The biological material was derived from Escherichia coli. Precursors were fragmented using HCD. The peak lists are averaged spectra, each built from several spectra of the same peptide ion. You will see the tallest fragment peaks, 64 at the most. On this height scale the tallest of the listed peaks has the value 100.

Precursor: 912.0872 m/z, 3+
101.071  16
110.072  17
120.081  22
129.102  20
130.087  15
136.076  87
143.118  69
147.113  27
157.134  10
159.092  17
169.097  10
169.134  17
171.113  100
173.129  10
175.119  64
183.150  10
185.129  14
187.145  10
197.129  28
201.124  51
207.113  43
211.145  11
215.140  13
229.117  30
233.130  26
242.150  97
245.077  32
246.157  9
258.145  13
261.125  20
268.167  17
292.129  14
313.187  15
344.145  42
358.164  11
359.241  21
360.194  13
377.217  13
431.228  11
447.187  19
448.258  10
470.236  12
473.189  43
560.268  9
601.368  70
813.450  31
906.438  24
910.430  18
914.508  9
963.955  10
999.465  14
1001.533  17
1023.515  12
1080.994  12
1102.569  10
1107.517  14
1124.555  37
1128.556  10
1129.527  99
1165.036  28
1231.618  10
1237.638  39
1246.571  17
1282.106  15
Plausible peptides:
1) GLAYAPYADLVWC[+79.9663]ETSTPDLELAR (confidence 0.90)
Mods: phosphorylation on C13; Formula: C120H181N28O41PS; Theoretical neutral mass: 2733.2397 Da; Share of listed intensity explained: 39%; Cleavages seen: 10 of 23; Protein's organism: Escherichia coli
Identified fragments:
171.113  b2
242.150  b3
136.076  imm Y
601.368  y5
143.118  a2
175.119  y1
813.450  y7
359.241  y3
447.187  int(PYAD)
159.092  imm W
1001.533  y9
358.164  int(DLE)
1102.569  y10
1231.618  y11
560.268  int(PYADL)
246.157  y2